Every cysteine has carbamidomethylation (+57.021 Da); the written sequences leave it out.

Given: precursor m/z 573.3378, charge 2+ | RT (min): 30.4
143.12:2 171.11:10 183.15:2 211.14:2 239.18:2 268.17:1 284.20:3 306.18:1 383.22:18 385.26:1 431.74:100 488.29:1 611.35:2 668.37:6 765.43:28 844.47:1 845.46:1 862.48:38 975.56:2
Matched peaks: {"385.26": "y3", "611.35": "y5", "306.18": "y5^2+", "668.37": "y6", "765.43": "y7", "383.22": "y7^2+", "862.48": "y8", "431.74": "y8^2+", "975.56": "y9", "488.29": "y9^2+", "171.11": "b2", "284.20": "b3", "844.47": "y8-H2O", "845.46": "y8-NH3", "143.12": "a2", "183.15": "int LP-CO", "211.14": "int LP"}
Interpretation: VALPPGPELPR 99%
Molecular formula: C53H88N14O14
Error: +0.5 ppm
Explained intensity: 99%
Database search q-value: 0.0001
Protein: Ycf48-like protein (hcf1361, A0A0D8FWB3)
Peptide ends: one end was not made by the enzyme

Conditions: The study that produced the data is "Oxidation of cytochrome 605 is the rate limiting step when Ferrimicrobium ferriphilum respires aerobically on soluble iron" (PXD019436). Biological source: Ferrimicrobium acidiphilum DSM 19497. Conditions of this sample: strain: DSM 19497; material: cells. Digestion protease: trypsin. How were the spectra acquired? On Orbitrap Fusion, using HCD.